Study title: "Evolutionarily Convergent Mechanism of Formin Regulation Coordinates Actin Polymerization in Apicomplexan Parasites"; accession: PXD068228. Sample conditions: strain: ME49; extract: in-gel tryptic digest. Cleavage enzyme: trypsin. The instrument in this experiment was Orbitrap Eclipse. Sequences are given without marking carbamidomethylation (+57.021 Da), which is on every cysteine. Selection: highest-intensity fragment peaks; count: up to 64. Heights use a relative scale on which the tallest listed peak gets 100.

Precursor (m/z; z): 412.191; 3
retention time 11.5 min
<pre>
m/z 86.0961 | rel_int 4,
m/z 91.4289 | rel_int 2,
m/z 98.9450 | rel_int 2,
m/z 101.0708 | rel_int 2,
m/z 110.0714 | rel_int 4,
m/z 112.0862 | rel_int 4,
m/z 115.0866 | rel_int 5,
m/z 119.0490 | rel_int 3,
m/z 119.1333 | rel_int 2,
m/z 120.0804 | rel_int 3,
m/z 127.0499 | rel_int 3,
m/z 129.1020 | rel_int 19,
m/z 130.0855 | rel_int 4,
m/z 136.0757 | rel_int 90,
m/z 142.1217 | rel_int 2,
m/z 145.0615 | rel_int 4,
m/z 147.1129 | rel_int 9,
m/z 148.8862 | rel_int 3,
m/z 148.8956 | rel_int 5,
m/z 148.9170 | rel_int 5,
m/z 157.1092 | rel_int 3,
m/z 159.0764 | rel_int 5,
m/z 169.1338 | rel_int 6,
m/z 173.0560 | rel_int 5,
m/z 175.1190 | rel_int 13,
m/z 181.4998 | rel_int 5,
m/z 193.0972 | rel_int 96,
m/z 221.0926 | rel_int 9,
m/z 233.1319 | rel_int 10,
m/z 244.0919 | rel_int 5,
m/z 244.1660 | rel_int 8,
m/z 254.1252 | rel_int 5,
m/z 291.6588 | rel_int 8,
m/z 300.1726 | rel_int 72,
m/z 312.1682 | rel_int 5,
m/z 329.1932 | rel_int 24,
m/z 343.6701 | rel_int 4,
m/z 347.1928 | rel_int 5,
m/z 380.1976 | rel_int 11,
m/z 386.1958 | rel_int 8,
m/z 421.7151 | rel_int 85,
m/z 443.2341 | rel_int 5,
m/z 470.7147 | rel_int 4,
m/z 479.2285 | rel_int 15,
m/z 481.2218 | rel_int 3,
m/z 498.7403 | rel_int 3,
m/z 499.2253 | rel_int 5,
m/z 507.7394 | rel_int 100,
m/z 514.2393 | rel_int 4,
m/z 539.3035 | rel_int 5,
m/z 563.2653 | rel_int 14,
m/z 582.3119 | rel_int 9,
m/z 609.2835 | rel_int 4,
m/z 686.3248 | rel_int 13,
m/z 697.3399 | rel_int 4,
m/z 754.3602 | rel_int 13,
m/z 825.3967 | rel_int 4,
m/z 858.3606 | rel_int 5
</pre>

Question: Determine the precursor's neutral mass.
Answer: Take the m/z, subtract 1.00728, multiply what remains by 3, and you get 1233.551 Da.

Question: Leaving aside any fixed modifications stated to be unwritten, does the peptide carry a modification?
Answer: Negative.

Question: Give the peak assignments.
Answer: 175.1190 -> y1 | 329.1932 -> y3 | 300.1726 -> y5^2 | 386.1958 -> y7^2 | 421.7151 -> y8^2 | 479.2285 -> y9^2 | 507.7394 -> y10^2 | 221.0926 -> b2 | 157.1092 -> y1-18 | 312.1682 -> y3-17 | 582.3119 -> y5-17 | 291.6588 -> y5-17^2 | 697.3399 -> y6-17 | 754.3602 -> y7-17 | 825.3967 -> y8-17 | 470.7147 -> y9-17^2 | 499.2253 -> y10-17^2 | 193.0972 -> a2 | 145.0615 -> int. GD-28 | 173.0560 -> int. GD | 244.0919 -> int. GDA | 112.0862 -> immonium R-17 | 136.0757 -> immonium Y

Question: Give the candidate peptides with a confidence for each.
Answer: GYGDAGDNRPGR
Probability correct: 0.99
Could also be: none in contention

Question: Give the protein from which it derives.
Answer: C2H2-type domain-containing protein (TGME49_293630, A0A125YPX6), residues 71 to 82.